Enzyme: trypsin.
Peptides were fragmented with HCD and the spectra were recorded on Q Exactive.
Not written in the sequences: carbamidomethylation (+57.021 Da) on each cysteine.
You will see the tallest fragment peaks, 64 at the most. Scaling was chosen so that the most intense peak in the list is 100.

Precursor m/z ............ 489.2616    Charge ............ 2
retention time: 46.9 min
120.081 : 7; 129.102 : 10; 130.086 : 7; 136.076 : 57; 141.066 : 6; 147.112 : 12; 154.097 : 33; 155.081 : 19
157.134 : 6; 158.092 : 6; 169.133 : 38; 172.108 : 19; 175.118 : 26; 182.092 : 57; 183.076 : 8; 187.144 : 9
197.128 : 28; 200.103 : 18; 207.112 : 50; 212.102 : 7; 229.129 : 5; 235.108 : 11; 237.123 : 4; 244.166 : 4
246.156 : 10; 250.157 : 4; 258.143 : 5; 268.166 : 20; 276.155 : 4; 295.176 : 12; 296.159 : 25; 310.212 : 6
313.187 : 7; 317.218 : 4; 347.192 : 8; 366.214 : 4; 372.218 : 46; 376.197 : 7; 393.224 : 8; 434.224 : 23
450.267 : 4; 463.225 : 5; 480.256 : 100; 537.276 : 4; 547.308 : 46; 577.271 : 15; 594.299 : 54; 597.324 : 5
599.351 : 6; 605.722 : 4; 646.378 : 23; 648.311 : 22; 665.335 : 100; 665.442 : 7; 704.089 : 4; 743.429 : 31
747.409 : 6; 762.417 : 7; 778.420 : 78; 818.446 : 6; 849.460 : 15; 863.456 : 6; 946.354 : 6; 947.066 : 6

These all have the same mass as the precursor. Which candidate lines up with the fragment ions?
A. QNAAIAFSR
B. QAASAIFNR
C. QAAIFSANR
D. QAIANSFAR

D fits best.

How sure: 99%
Fragment matches:
y6 665.335
y4 480.256
y7 778.420
b2-18 182.092
y5 594.299
SF-28 internal 207.112
y1 175.118
b3-17 296.159
y6-17 648.311
a2 172.108
b2 200.103
y8 849.460
y5-17 577.271
b3-18 295.176
SF internal 235.108
y2 246.156
y3 393.224
b2-17 183.076
y3-17 376.197
b3 313.187
imm F 120.081
y1-17 158.092
y4-17 463.225
y2-17 229.129
b4-18 366.214